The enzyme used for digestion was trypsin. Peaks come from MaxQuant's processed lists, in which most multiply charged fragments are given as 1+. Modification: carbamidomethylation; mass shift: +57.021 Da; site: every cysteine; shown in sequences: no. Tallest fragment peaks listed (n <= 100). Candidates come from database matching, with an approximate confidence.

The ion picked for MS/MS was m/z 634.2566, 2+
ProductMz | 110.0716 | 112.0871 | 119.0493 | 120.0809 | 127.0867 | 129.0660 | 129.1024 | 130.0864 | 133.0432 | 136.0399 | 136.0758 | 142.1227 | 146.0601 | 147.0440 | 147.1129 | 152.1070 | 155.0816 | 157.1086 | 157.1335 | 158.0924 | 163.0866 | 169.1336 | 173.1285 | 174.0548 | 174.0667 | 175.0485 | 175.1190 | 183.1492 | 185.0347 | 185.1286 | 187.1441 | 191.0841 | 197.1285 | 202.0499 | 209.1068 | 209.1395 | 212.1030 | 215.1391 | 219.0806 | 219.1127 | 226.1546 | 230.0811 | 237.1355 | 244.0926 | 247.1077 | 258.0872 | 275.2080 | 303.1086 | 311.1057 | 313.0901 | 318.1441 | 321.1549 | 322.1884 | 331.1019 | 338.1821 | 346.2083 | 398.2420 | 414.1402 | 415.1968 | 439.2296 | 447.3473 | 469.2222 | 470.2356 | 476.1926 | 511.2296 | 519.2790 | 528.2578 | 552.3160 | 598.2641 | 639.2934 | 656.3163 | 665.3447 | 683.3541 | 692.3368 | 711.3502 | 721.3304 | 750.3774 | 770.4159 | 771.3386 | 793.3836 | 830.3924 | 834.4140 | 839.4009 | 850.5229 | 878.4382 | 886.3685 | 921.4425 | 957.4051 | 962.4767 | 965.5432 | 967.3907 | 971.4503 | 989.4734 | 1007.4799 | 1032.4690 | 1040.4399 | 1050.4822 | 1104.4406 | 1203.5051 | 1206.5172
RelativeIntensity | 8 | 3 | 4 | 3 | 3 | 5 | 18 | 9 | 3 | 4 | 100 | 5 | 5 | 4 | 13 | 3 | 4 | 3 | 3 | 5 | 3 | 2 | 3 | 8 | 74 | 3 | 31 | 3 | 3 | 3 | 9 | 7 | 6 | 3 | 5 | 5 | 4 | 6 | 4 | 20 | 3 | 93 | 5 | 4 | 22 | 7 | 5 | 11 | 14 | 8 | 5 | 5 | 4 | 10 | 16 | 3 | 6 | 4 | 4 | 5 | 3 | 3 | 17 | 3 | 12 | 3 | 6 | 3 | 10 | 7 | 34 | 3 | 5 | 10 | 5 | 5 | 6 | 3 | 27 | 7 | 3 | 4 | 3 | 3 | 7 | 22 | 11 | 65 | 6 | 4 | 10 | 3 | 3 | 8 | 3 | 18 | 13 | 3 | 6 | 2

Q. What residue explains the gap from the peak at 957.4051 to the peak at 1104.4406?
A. Spacing 147.0355 -> methionine (M) with oxidation, residue mass 147.0354.

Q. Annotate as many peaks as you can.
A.
ion	m/z
y_1	175.1190
y_2	338.1821
y_3	528.2578
y_4	656.3163
y_5	771.3386
y_6	886.3685
y_7	957.4051
y_8	1104.4406
b_2	311.1057
y_1-H2O	157.1086
y_1-NH3	158.0924
y_2-NH3	321.1549
y_3-NH3	511.2296
y_4-NH3	639.2934
y_8-CH4SO	1040.4399
b_2-CH4SO	247.1077
b_3-CH4SO	318.1441
R-NH3 immonium	112.0871
Y immonium	136.0758

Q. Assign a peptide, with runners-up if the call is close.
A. {"YM(ox)ADDQW(kyn)YR": "90%"}

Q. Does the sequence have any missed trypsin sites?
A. Zero missed sites.

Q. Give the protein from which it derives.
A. Maternal protein tudor isoform X1 (LOC118272723, A0A9R0D980, Spodoptera frugiperda), residues 1692 to 1700 (other genes whose proteins hold it: 1).

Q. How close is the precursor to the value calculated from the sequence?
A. We calculate m/z 634.2560, so the error is +0.9 ppm.

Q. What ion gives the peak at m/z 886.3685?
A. m/z 886.3685 is labelled y_6, which refers to the last 6 residues (DDQWYR), charge 1+.